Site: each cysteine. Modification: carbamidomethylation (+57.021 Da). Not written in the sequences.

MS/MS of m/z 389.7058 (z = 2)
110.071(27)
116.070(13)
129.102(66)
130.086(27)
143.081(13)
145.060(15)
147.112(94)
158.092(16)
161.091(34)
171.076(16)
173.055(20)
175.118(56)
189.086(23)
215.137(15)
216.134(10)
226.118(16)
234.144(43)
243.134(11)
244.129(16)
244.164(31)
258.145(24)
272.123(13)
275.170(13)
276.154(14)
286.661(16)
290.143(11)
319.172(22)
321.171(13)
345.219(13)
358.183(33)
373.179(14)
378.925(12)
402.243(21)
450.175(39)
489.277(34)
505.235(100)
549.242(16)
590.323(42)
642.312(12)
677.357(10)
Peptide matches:
* TSTSGVAR (strong)
* TSTNSIR (very weak)
Different peptides fit this precursor.
Mods: none
Monoisotopic mass: 777.3981 Da
Share of listed intensity explained: 32%
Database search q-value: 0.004
Precursor neutral mass: 777.397 Da
Order not fixed by the main ion series: V6-A7
Matched peaks under the best match: y1-NH3 (158.092) | a2 (161.091) | b2-H2O (171.076) | y1 (175.118) | b2 (189.086) | internal SGV-H2O (226.118) | internal SGV (244.129) | b3-H2O (272.123) | y6-H2O²⁺ (286.661) | y3 (345.219) | y4 (402.243) | y5 (489.277) | y6 (590.323) | y7 (677.357)

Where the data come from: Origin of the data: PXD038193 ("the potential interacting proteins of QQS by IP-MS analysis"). Sample origin: Arabidopsis thaliana. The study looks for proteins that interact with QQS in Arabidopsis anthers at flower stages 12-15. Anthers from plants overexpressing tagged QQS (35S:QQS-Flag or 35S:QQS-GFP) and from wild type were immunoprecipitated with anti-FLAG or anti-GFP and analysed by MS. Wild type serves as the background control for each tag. The sample: material: anthers; time: flower stage 12-15; genotype: QQS overexpression (35S:QQS-GFP); extract: anti-GFP immunoprecipitation. The enzyme used for digestion was trypsin. How were the spectra acquired? On LTQ, using HCD.